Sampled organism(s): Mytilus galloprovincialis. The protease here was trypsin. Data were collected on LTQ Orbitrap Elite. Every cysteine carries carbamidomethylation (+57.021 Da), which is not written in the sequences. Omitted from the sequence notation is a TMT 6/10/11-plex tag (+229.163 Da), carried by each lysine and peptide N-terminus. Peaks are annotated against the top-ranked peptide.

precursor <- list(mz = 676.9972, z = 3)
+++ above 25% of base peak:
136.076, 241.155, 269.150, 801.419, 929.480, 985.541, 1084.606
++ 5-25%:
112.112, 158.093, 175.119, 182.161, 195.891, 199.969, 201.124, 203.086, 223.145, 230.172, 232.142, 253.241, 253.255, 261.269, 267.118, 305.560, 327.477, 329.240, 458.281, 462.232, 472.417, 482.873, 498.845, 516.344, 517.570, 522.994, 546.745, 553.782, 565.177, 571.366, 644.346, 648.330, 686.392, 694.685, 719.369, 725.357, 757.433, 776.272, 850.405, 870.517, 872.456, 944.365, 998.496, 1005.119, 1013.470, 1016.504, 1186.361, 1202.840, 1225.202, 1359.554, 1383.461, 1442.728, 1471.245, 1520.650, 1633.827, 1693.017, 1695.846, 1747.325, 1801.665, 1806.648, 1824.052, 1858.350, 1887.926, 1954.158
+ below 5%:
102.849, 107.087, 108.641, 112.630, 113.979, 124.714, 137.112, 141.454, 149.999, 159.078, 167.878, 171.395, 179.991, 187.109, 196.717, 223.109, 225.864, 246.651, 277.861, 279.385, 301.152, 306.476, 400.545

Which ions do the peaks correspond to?
175.119 (y1 +R) | 232.142 (y2 +G) | 462.232 (y4 +TE) | 648.330 (y6 +SV) | 719.369 (y7 +A) | 850.405 (y8 +M) | 1013.470 (y9 +Y) | 329.240 (b1 +V) | 458.281 (b2 +E) | 571.366 (b3 +L) | 686.392 (b4 +D) | 801.419 (b5 +D) | 872.456 (b6 +A) | 929.480 (b7 +G) | 1016.504 (b8 +S) | 158.093 (y1-NH3) | 223.109 (y4-NH3²⁺) | 998.496 (b8-H2O) | 136.076 (imm(Y)) | 230.172 (intact tag)

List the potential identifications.
VELDDAGSYMASVTEGR
Posterior probability: 99%

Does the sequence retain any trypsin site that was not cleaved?
Zero.